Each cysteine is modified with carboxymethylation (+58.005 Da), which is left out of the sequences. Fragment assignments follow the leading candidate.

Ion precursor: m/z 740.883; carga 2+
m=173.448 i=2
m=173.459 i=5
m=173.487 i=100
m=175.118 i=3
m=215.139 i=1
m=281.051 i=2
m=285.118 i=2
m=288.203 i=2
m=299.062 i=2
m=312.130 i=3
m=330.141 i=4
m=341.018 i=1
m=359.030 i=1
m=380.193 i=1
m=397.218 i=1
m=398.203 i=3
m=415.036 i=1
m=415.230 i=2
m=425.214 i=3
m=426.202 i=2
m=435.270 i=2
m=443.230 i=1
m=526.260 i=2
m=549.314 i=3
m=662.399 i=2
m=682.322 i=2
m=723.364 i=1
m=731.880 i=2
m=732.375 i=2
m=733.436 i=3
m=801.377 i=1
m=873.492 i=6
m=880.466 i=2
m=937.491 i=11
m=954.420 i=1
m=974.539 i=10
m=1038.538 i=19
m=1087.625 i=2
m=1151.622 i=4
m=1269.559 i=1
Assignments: 175.118 (y1), 288.203 (y2), 435.270 (y3), 549.314 (y4), 662.399 (y5), 733.436 (y6), 880.466 (y7), 937.491 (y8), 1038.538 (y9), 1151.622 (y10), 330.141 (b4), 873.492 (y8-CH4SO), 974.539 (y9-CH4SO), 1087.625 (y10-CH4SO), 312.130 (b4-H2O), 425.214 (b5-H2O), 426.202 (b5-NH3), 526.260 (b6-H2O), 731.880 (prec-H2O^2), 732.375 (prec-NH3^2)
What it could be:
* GGNTLTGM(ox)ALNFIR, 99%
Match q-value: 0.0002
Precursor neutral mass: 1479.751 Da

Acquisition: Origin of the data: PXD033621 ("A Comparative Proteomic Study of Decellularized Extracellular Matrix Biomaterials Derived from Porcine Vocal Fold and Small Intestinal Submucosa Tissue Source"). The origin of the sample is Sus scrofa. The sample: material: small intestinal submucosa; treatment: decellularized (commercial). The peptides result from digestion with trypsin. MS instrument: Orbitrap Fusion.